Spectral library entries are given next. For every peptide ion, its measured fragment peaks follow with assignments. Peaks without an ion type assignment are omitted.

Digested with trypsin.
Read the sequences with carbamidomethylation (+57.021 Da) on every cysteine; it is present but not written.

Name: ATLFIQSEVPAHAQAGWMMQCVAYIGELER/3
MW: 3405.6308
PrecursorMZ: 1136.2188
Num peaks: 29
242.150 40 int(IQ)
243.134 53 int(EL)
261.158 198 int(LF)
268.165 999 b3-18
286.177 185 b3
304.161 59 y2
306.155 34 int(PAH)
362.207 37 int(TLF)
405.248 197 a4
415.231 59 b4-18
417.251 36 y3
433.245 130 b4
505.251 71 int(PAHAQ)
528.321 46 b5-18
576.291 77 int(PAHAQA)
603.308 681 y5
716.390 391 y6
802.404 43 b16-18^2
879.458 573 y7
948.444 41 y16-18^2
950.497 738 y8
1049.560 403 y9
1209.591 697 y10
1337.660 186 y11
1468.697 271 y12
1599.741 137 y13
1842.832 161 y15
1913.868 222 y16
2041.901 61 y17
Assignment confidence: very strong